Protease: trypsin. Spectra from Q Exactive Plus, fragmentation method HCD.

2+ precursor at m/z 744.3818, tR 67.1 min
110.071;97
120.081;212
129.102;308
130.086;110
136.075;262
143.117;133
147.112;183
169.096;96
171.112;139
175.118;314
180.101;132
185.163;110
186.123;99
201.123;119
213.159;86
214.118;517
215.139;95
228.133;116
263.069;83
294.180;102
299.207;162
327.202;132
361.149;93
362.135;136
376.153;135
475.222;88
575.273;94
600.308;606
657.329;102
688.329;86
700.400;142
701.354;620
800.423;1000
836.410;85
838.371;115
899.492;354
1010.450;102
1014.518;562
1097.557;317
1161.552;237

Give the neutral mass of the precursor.
Result 1486.749 Da; calc: (m/z − 1.00728) × 2.

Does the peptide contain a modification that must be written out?
Yes. Modification list: oxidation on M5.

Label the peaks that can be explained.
{"y1 +R": 175.118, "y5": 600.308, "y6 +T": 701.354, "y7 +V": 800.423, "y8 +V": 899.492, "y9 +D": 1014.518, "y10 +M[Oxidation]": 1161.552, "b3 +GGV": 214.118, "b4 +I": 327.202, "b7 +M[Oxidation]DV": 688.329, "y10-64": 1097.557, "a3": 186.123, "a4": 299.207, "internal VI-28": 185.163, "internal VT": 201.123, "internal VI": 213.159, "internal M[Oxidation]D": 263.069, "internal M[Oxidation]DV": 362.135, "internal IM[Oxidation]D": 376.153, "internal VIM[Oxidation]D": 475.222}

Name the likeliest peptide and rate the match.
  GGVIM[Oxidation]DVVTPEQAR: 99%

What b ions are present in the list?
b3, b4 and b7.